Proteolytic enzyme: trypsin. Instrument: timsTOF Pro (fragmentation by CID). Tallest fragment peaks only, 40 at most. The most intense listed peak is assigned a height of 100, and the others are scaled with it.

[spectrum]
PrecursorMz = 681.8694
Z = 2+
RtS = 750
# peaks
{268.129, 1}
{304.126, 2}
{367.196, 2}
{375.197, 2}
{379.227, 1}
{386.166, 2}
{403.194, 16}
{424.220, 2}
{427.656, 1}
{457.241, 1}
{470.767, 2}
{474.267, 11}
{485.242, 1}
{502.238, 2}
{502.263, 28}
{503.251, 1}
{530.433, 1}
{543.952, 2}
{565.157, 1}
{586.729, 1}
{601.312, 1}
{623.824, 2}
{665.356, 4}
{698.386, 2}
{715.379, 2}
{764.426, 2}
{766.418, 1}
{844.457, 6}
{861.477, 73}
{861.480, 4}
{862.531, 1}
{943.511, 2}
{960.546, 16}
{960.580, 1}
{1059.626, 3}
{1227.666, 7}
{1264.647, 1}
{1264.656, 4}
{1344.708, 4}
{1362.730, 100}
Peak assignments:
304.126,b3
403.194,b4
424.220,y3
474.267,a5
502.263,b5
665.356,y5
698.386,b7
764.426,y6
844.457,y7-17
861.480,y7
943.511,y8-17
960.546,y8
1059.626,y9
1362.730,prec
Assignment: YS(-h2o)AVVPVIQYNK [0.85] or none of these [0.15]
Molecular formula: C65H99N15O17 | Theoretical neutral mass: 1361.7343 Da | Precursor error: -7.4 ppm | Backbone bonds with an ion: 6 of 11 | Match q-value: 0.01